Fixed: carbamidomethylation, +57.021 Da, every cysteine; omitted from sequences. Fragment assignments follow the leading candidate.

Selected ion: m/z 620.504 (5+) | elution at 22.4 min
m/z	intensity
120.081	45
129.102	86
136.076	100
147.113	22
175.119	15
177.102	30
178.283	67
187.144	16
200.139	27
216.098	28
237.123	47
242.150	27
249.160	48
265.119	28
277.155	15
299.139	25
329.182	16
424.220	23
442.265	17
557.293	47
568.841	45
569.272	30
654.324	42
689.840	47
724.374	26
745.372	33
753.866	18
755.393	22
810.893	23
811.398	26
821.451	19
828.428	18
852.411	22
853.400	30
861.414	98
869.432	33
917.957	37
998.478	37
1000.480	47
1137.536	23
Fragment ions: 147.113 [y1] | 424.220 [y3] | 853.400 [y7] | 1137.536 [y9] | 569.272 [y9^2] | 654.324 [y11^2] | 689.840 [y12^2] | 753.866 [y13^2] | 810.893 [y14^2] | 861.414 [y15^2] | 917.957 [y16^2] | 200.139 [b2] | 329.182 [b3] | 442.265 [b4] | 557.293 [b5] | 755.393 [b7] | 869.432 [b8] | 1000.480 [b9] | 129.102 [y1-18] | 852.411 [b8-17] | 216.098 [internal TN] | 237.123 [internal TY-28] | 242.150 [internal AAV] | 249.160 [internal YI-28] | 265.119 [internal TY] | 277.155 [internal YI] | 120.081 [immonium F] | 136.076 [immonium Y] | 811.398 [y14^2 13C]
First choice: AKELDPTNMTYITNQAAVHFEKGDYNK
Reliability: very high
Runners-up: n/a
PTMs: none
Formula: C136H208N36O45S
Calculated monoisotopic mass: 3097.4815 Da
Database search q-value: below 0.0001
Protein's organism: Mus musculus

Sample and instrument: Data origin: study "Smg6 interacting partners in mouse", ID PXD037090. This sample is of Mus musculus origin. Conditions of this sample: material: chromatoid body from testis; genotype: Smg6 germ-cell conditional knockout (Ngn3-Cre); extract: DDX4 immunoprecipitation (chromatoid body isolation). The proteins had been digested by trypsin. Instrument: LTQ Orbitrap Elite, HCD.